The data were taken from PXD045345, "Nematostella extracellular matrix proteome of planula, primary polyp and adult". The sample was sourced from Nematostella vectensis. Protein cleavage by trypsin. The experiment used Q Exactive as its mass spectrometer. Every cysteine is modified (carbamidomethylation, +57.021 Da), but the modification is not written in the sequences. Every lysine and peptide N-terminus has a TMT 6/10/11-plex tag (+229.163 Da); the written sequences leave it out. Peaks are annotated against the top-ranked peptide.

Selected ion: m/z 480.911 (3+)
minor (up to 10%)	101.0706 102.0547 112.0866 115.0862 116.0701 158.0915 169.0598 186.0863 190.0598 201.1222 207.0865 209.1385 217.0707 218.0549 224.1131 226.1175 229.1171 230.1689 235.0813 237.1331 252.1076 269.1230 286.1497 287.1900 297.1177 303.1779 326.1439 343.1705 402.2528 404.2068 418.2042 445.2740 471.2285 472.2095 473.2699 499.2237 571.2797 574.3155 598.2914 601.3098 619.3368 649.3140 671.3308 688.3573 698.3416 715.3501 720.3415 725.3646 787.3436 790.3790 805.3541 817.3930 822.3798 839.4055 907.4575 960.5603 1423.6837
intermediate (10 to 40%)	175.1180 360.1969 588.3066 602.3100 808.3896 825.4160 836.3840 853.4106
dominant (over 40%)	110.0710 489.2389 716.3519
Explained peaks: {"175.1180": "y(1)", "303.1779": "y(2)", "360.1969": "y(3)", "489.2389": "y(4)", "588.3066": "y(5)", "725.3646": "y(6)", "839.4055": "y(7)", "287.1900": "b(1)", "473.2699": "b(2)", "602.3100": "b(3)", "716.3519": "b(4)", "853.4106": "b(5)", "158.0915": "y(1)-NH3", "286.1497": "y(2)-NH3", "343.1705": "y(3)-NH3", "471.2285": "y(4)-H2O", "472.2095": "y(4)-NH3", "571.2797": "y(5)-NH3", "822.3798": "y(7)-NH3", "698.3416": "b(4)-H2O", "836.3840": "b(5)-NH3", "418.2042": "b(5)-H2O(2+)", "445.2740": "a(2)", "574.3155": "a(3)", "688.3573": "a(4)", "825.4160": "a(5)", "186.0863": "int. GQ", "201.1222": "int. VE-CO", "209.1385": "int. HV-CO", "224.1131": "int. NH-CO", "229.1171": "int. VE", "237.1331": "int. HV", "252.1076": "int. NH", "101.0706": "immonium Q", "102.0547": "immonium E", "110.0710": "immonium H", "112.0866": "immonium R-NH3", "230.1689": "tag ion"}
Peptide call: GWENHVEGQR - 99%
Modifications: only the fixed ones
Molecular formula: C59[13C]4H94N19[15N]O19
Theoretical neutral mass: 1439.7109 Da
Matched intensity: 82%
Protein match: Dynein heavy chain, cytoplasmic (NEMVEDRAFT_v1g241316, A7RXA1)
Organism: Nematostella vectensis
Order not fixed by the main ion series: none